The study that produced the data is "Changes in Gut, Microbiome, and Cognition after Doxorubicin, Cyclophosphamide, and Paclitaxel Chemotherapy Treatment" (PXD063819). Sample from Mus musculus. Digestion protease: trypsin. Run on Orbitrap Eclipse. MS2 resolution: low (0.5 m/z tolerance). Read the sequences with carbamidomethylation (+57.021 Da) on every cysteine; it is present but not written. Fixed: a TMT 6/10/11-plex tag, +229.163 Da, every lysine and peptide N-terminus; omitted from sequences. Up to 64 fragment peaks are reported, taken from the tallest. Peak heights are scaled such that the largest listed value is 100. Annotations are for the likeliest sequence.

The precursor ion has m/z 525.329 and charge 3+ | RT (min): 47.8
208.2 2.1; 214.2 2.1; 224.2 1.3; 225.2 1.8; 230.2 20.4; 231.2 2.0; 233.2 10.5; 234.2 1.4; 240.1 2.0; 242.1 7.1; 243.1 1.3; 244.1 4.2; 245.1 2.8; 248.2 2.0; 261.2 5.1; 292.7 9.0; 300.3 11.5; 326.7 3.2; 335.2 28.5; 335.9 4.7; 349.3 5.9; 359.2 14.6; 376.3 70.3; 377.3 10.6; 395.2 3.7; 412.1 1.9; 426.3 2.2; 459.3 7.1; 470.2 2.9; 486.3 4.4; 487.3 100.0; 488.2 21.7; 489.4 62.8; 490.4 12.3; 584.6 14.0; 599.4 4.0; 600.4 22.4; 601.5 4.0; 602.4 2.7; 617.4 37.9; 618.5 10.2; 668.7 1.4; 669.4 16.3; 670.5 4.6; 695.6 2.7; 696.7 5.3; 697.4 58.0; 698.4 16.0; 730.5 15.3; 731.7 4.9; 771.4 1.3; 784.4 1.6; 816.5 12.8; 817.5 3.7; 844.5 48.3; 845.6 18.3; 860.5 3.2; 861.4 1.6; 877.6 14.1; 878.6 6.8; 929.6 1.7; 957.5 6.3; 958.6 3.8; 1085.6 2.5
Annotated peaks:
292.7: b(3)++
349.3: b(4)++
359.2: b(1)
376.3: y(1)
377.3: y(1) M+1
459.3: a(2)
487.3: b(2)
488.2: b(2) M+1
489.4: y(2)
490.4: y(2) M+1
617.4: y(3)
618.5: y(3) M+1
669.4: a(4)
697.4: b(4)
698.4: b(4) M+1
730.5: y(4)
816.5: a(5)
844.5: b(5)
845.6: b(5) M+1
860.5: y(5)-NH3
861.4: y(5)-NH3 M+1
877.6: y(5)
878.6: y(5) M+1
957.5: b(6)
958.6: b(6) M+1
1085.6: b(7)
Best match: EQPIFLQLK [0.99]
Modifications: only the fixed ones
Monoisotopic mass: 1572.9645 Da
Matched intensity: 74%
Bond coverage: 8 of 8
Organism: Mus musculus
Precursor neutral mass: 1572.965 Da